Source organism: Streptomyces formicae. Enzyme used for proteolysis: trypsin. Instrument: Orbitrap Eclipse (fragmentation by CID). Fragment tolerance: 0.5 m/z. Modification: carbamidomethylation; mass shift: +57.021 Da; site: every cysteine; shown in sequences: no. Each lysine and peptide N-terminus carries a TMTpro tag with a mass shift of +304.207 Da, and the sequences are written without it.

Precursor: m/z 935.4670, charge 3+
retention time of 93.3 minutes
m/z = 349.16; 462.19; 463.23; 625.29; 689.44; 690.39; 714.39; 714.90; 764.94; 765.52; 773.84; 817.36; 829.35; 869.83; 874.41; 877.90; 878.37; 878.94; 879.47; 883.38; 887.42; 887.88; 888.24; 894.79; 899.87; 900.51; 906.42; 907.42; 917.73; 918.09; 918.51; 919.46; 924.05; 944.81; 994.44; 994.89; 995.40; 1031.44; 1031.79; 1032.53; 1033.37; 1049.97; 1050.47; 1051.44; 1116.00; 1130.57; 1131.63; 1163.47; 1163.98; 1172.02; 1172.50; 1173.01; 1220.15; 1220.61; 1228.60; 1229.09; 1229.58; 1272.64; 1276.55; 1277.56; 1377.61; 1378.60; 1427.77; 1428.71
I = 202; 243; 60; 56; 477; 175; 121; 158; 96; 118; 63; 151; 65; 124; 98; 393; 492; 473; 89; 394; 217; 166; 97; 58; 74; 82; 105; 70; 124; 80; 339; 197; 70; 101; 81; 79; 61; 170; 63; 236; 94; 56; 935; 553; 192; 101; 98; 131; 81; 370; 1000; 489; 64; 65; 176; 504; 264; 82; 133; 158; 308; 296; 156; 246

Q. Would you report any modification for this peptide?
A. Nope.

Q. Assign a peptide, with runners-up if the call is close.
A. {"ADENGDGSPETPAEVLTQNILSSR": "99%"}

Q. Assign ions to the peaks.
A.
- 349.16: y3
- 462.19: y4
- 689.44: y6
- 817.36: y7
- 918.51: y8
- 1031.44: y9
- 1130.57: y10
- 1427.77: y13
- 714.39: y13^2
- 764.94: y14^2
- 877.90: y16^2
- 906.42: b6
- 1050.47: b8
- 1276.55: b10
- 1377.61: b11
- 773.84: b13^2
- 887.42: b15^2
- 994.44: b17^2
- 1116.00: b19^2
- 1172.50: b20^2
- 1229.09: b21^2
- 900.51: y8-18
- 1032.53: b8-18
- 690.39: y6 M+1
- 907.42: b6 M+1
- 919.46: y8 M+1
- 1033.37: b8-18 M+1
- 1051.44: b8 M+1
- 1378.60: b11 M+1